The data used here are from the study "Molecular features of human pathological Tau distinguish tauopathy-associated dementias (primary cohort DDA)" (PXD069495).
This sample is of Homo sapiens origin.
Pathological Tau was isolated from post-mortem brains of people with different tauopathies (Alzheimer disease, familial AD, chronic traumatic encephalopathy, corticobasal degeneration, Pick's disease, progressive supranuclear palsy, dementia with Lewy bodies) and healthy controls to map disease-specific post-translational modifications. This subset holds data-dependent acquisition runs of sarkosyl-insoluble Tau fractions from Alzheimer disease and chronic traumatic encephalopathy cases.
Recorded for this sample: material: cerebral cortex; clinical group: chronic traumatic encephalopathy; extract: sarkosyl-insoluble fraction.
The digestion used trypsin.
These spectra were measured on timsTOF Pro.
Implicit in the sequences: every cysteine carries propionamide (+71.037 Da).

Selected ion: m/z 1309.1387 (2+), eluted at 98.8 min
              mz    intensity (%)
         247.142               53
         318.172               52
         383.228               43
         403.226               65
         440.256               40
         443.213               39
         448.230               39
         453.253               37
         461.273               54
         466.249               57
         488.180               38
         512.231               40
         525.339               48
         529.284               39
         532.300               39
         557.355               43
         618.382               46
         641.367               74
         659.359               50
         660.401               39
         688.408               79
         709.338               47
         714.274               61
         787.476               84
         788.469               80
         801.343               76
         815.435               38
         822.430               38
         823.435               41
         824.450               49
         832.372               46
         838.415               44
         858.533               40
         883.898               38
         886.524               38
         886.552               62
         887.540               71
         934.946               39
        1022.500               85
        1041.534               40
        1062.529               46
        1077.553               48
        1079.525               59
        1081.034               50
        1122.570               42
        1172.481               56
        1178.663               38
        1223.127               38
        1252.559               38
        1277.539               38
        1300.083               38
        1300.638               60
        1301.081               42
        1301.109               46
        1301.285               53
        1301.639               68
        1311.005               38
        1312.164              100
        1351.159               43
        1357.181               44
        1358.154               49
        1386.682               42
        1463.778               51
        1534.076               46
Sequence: FVELGLSNYASWEVAEICTLCK, 0.60
Precursor neutral mass: 2616.263 Da
Marked peaks:
y5: 709.34
y6: 822.43
y8: 1022.50
b2: 247.14
b6-H2O: 641.37
prec-NH3^2: 1300.64